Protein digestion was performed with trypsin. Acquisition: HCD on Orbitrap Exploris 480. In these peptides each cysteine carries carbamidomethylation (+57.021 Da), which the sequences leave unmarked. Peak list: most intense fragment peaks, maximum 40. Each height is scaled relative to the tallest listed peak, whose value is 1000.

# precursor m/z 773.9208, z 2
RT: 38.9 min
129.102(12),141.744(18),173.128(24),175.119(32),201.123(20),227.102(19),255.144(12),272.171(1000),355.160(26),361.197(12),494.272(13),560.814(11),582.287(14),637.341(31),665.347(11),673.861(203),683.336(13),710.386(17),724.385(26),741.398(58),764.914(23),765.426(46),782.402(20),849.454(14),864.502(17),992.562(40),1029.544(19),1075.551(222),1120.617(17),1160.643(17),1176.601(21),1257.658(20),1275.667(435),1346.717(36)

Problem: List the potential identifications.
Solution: VTPEQGAVKHIDPR, probability 99%

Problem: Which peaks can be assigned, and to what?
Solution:
173.128  a2+
175.119  y1+
201.123  b2+
227.102  internal PE
255.144  y2-NH3+
272.171  y2+
355.160  internal PEQ
494.272  internal KHID
560.814  y10++
582.287  internal PEQGAV
637.341  y5+
665.347  y12-NH3++
673.861  y12++
683.336  b7+
724.385  y13++
764.914  parent-H2O++
782.402  b8+
864.502  y7+
992.562  y9+
1029.544  b10-H2O+
1120.617  y10+
1160.643  b11+
1257.658  b12-H2O+
1275.667  b12+
1346.717  y12+

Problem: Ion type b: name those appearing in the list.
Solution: b2, b7, b8, b11 and b12.